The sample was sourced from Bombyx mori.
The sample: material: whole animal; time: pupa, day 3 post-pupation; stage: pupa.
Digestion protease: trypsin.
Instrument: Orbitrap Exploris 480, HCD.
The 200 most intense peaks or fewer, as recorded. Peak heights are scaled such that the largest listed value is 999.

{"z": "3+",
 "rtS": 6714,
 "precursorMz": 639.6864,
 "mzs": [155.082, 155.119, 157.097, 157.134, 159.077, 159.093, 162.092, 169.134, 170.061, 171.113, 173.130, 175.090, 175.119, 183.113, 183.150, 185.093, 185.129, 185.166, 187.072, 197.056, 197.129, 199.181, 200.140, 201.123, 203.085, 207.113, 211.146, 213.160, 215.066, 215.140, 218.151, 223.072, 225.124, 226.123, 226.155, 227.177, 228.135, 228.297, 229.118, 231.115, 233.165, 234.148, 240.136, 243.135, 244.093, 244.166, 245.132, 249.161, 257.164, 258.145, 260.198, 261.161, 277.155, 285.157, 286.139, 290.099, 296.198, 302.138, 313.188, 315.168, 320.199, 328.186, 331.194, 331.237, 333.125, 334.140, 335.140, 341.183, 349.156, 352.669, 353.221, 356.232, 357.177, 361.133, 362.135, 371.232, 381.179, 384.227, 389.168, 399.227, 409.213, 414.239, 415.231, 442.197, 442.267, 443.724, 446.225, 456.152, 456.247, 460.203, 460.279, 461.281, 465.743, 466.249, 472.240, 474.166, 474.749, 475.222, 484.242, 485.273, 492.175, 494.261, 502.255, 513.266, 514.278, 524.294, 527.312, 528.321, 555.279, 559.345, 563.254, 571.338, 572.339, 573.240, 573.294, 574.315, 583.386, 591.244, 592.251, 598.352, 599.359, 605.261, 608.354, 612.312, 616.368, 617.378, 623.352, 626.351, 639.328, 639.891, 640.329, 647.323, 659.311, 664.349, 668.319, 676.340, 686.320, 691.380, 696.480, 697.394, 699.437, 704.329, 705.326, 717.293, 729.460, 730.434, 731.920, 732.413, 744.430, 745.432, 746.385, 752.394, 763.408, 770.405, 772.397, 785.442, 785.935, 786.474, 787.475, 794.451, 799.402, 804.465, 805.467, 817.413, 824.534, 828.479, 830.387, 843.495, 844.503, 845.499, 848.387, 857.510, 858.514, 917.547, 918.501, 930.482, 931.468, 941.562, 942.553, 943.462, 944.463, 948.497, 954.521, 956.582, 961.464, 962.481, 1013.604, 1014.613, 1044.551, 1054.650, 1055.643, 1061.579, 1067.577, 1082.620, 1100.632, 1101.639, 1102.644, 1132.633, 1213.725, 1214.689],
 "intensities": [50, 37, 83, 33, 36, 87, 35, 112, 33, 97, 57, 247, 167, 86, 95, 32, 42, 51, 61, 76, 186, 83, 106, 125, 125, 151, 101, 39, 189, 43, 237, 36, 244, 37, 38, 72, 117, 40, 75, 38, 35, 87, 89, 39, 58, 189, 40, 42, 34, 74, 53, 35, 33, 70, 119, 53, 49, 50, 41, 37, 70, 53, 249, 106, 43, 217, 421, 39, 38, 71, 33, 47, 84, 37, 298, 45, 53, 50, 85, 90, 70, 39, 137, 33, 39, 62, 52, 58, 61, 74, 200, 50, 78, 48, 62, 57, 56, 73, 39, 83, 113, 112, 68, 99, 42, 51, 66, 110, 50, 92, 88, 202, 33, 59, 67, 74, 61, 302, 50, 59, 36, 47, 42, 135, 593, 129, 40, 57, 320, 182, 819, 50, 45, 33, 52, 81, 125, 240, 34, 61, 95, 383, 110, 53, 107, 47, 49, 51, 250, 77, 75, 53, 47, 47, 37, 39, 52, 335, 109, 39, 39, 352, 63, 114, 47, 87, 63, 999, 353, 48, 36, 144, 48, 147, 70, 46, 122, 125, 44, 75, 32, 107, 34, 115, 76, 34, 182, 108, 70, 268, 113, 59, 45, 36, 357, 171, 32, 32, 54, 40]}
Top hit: MASSDVLISGLGGLGVEIAK
ID confidence: confident, 99%
Intensity explained: 38% | Backbone bonds with an ion: 15 of 19 | Protein match: E1 ubiquitin-activating enzyme (A0A8R2AJ07) | Protein positions: 63-82 | Residues whose order the peaks leave open: M1-A2, S3-D5, A19-K20
Assignments: a2 at 175.090, y2-H2O at 200.140, y2-NH3 at 201.123, b2 at 203.085, y2 at 218.151, int(GLG) at 228.135, int(ISG-H2O) at 240.136, int(ISG) at 258.145, int(GLGG) at 285.157, int(GVE) at 286.139, int(SSD) at 290.099, int(SDV) at 302.138, int(SGLG) at 315.168, int(DVL) at 328.186, y3 at 331.237, int(LISG) at 371.232, int(SSDV) at 389.168, int(LGVE) at 399.227, y4-H2O at 442.267, y4 at 460.279, y4 13C at 461.281, b5-H2O at 474.166, b5 at 492.175, y5 at 559.345, a6 at 563.254, b6-H2O at 573.240, b6 at 591.244, b6 13C at 592.251, y6-H2O at 598.352, y6-H2O 13C at 599.359, y6 at 616.368, a7 at 676.340, b7-H2O at 686.320, b7 at 704.329, b7 13C at 705.326, y7 at 729.460, y8 at 786.474, y8 13C at 787.475, b8-H2O at 799.402, b8 at 817.413, y9 at 843.495, y9 13C at 844.503, y9 13C2 at 845.499, b10-H2O at 943.462, b10-H2O 13C at 944.463, y10 at 956.582, b10 at 961.464, y11 at 1013.604, y11 13C at 1014.613, y12-H2O at 1082.620, y12 at 1100.632, y12 13C at 1101.639, y12 13C2 at 1102.644, y13 at 1213.725